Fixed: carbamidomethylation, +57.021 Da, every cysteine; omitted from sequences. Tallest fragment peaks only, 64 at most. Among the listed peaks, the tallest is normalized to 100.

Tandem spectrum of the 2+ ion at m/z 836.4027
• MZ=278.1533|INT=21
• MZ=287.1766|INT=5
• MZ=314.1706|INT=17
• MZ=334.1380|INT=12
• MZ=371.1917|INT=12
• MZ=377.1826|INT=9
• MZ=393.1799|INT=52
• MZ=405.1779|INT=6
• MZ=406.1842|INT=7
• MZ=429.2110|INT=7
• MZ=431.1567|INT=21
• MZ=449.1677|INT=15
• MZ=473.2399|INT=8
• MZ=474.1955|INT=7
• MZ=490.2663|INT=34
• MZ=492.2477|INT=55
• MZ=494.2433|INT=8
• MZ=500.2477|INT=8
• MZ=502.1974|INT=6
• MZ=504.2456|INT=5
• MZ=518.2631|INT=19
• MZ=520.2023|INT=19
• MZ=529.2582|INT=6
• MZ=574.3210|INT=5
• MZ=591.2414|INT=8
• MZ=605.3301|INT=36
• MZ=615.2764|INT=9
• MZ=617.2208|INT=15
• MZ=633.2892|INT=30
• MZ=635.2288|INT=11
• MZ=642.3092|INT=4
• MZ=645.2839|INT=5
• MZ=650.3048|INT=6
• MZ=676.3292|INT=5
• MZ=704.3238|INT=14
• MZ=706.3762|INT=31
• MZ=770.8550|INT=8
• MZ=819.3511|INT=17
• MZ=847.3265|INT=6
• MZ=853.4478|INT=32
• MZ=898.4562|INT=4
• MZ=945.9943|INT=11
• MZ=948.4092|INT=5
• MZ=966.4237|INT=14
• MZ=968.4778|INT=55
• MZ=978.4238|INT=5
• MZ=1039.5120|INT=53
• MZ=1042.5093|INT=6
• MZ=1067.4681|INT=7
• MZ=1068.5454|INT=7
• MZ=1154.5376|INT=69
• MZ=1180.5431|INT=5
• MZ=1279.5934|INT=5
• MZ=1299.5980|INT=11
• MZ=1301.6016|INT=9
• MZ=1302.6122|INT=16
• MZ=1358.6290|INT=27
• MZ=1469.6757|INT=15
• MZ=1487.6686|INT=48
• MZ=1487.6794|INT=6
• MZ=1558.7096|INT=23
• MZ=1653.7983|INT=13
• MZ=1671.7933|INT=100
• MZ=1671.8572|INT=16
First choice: IAEGFDADFTIVDMK
Probability: 99%
Modifications: none
Theoretical neutral mass: 1670.7862 Da
Explained intensity: 75%
Bonds covered: 13 of 14
Source protein: Dihydroorotase (CCNA_00392, A0A0H3C5S1)
Organism: Caulobacter vibrioides
Residues the ladder does not order: M14-K15
Assigned peaks:
prec: 1671.7933
y10: 1154.5376
y4: 492.2477
y8: 968.4778
y9: 1039.5120
y3: 393.1799
y13: 1487.6686
y5: 605.3301
a5: 490.2663
y7: 853.4478
y6: 706.3762
b6: 633.2892
y12: 1358.6290
y14: 1558.7096
y2: 278.1533
b5: 518.2631
b8: 819.3511
b3: 314.1706
internal EGFD: 449.1677
b7: 704.3238
b9: 966.4237
b4: 371.1917
internal EGF: 334.1380
y11: 1301.6016
b6-H2O: 615.2764
y14-H2O 2+: 770.8550
b5-H2O: 500.2477
b10: 1067.4681
internal AEGF: 405.1779
b11: 1180.5431
a7: 676.3292
b9-H2O: 948.4092

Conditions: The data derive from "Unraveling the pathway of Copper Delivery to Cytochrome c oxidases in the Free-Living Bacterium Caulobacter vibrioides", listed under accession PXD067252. The sample analysed here came from Caulobacter vibrioides NA1000. Experimental condition: strain: NA1000; material: whole cells. Cleaved with trypsin. Note that the instrument was timsTOF Pro.